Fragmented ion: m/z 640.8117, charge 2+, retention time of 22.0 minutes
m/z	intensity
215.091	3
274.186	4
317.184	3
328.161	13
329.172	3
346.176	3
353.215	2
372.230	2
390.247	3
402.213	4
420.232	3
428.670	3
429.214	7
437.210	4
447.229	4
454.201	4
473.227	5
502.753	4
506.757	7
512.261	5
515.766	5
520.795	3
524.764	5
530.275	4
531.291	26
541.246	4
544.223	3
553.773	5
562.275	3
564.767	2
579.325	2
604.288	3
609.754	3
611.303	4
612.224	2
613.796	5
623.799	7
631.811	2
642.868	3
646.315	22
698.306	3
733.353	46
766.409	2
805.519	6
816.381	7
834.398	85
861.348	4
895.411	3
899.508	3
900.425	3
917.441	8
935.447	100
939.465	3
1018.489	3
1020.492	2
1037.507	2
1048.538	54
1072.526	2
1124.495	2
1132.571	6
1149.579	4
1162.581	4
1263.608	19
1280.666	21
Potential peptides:
1) MTLTTSDEQVR (near certain, 99%)
Modified residues: none | Formula: C51H89N15O21S | Precursor mass error: +0.8 ppm | Organism: Flavobacterium johnsoniae | Observed mass: 1279.609 Da | Termini: one end was not made by the enzyme | Residues whose order the peaks leave open: E8-Q9, V10-R11
Interpreted peaks:
y2: 274.19
y4: 531.29
y5: 646.32
y6: 733.35
y7: 834.40
y8: 935.45
y9: 1048.54
y9++: 524.76
y10: 1149.58
b3: 346.18
b4: 447.23
y7-H2O: 816.38
y8-H2O: 917.44
y9-H2O++: 515.77
b4-H2O: 429.21
precursor-H2O++: 631.81

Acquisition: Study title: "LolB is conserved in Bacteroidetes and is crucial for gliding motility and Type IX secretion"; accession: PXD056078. organism=Flavobacterium johnsoniae. enzyme=trypsin. MS used: timsTOF Pro.